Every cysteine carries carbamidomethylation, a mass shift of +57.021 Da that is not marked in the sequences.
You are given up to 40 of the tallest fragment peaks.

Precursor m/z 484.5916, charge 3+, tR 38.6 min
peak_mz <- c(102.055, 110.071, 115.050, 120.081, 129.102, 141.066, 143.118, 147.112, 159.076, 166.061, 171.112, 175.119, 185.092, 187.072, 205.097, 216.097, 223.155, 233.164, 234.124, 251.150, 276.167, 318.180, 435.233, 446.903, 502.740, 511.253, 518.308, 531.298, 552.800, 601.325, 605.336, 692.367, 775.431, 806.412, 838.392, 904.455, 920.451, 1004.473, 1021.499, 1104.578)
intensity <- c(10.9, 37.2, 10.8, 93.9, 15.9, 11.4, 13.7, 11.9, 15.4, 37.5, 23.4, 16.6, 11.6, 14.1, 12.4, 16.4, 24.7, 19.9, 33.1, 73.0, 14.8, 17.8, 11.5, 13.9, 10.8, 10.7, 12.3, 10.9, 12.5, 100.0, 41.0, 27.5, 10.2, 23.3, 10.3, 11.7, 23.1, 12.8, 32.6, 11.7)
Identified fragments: 120.081: immonium F | 143.118: a2 | 171.112: b2 | 175.119: y1 | 205.097: int. GF | 216.097: int. TN | 276.167: y2 | 318.180: b3 | 502.740: y8-NH3 2+ | 511.253: y8 2+ | 518.308: y3 | 605.336: y4 | 692.367: y5 | 806.412: y6 | 920.451: y7 | 1004.473: y8-NH3 | 1021.499: y8
Candidates:
1. LGFITNNSSK[GG]TR	99%
Precursor error: +0.1 ppm
Matched intensity: 44%
Bonds covered: 10 of 11
Protein: Glycerol-3-phosphate phosphatase (Pgp, Q8CHP8)
Protein positions: 63-74
Taxon: Mus musculus
Neutral mass: 1450.753 Da
Order taken from the database: L1-G2

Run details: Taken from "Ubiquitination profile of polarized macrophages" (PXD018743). The sample was prepared from Mus musculus. The study profiles protein ubiquitination in mouse macrophages polarized by different stimuli. Macrophages treated with PBS (control), LPS (pro-inflammatory) or IL-4 (alternative stimulation) were subjected to ubiquitin-remnant (K-ε-GG) peptide enrichment and label-free LC-MS/MS, one run per condition. Sample conditions: material: macrophages; treatment: interleukin-4; extract: K-ε-GG ubiquitin remnant peptide enrichment. Proteins were cut into peptides with trypsin. Recorded with HCD fragmentation (instrument: Q Exactive).